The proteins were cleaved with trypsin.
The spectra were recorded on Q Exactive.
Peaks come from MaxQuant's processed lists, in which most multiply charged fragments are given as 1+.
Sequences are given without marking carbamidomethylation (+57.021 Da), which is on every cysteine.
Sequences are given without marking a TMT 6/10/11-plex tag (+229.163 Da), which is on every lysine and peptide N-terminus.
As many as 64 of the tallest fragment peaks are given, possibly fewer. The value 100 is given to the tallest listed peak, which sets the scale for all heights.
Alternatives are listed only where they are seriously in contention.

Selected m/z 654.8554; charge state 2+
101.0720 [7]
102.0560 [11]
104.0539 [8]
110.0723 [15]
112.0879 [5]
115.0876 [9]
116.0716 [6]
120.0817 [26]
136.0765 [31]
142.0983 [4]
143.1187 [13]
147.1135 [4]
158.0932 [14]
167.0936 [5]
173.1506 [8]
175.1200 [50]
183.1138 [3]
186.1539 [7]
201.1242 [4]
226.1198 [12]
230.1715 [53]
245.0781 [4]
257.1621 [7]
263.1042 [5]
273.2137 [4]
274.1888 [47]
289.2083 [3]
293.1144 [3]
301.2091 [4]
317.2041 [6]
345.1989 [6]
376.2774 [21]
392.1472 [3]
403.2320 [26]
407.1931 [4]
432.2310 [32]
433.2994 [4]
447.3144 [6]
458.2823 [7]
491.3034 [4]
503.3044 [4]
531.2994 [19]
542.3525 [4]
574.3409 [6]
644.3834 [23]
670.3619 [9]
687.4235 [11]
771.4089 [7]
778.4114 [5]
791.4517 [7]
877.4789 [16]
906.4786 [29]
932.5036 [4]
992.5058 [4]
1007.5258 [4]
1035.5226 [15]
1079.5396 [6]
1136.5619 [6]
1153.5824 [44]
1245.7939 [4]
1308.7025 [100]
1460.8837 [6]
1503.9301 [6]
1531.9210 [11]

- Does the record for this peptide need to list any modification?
  No, nothing to report.

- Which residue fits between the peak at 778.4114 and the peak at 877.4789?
  The separation is 99.0675, consistent with valine (V) at residue mass 99.0684.

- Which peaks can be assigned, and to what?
  102.06 [imm(E)]; 112.09 [imm(R-NH3)]; 120.08 [imm(F)]; 158.09 [y1-NH3]; 175.12 [y1]; 230.17 [cleaved tag]; 257.16 [y2-NH3]; 274.19 [y2]; 289.21 [a1]; 317.20 [b1]; 392.15 [FDE internal]; 403.23 [y3]; 432.23 [b2]; 503.30 [a3]; 531.30 [b3]; 644.38 [b4]; 778.41 [y6]; 791.45 [b5]; 877.48 [y7]; 906.48 [b6]; 992.51 [y8]; 1007.53 [a7]; 1035.52 [b7]; 1308.70 [parent]

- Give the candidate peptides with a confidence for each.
  SDVLFDEVR
How sure: firm
Close rivals: none close

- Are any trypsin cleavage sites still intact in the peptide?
  None present.

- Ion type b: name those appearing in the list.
  b1, b2, b3, b4, b5, b6 and b7.